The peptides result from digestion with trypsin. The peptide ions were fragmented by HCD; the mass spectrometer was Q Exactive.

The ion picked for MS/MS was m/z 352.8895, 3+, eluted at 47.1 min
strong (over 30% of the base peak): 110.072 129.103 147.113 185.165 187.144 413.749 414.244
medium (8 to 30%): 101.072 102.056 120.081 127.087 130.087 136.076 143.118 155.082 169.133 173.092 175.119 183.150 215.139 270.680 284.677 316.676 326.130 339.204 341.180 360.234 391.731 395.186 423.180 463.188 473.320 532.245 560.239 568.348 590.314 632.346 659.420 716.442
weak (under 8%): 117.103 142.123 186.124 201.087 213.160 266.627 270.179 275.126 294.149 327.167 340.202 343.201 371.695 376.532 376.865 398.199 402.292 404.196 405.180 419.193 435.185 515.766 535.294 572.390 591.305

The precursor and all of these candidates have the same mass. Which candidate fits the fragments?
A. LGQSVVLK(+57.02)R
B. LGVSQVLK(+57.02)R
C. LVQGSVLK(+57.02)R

Choose C, LVQGSVLK(+57.02)R.

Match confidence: 0.90
Annotated peaks:
185.165	a2
414.244	y7-17^2+
413.749	y7-18^2+
101.072	Q immonium
716.442	y6
175.119	y1
473.320	y3
360.234	y2
659.420	y5
213.160	b2
572.390	y4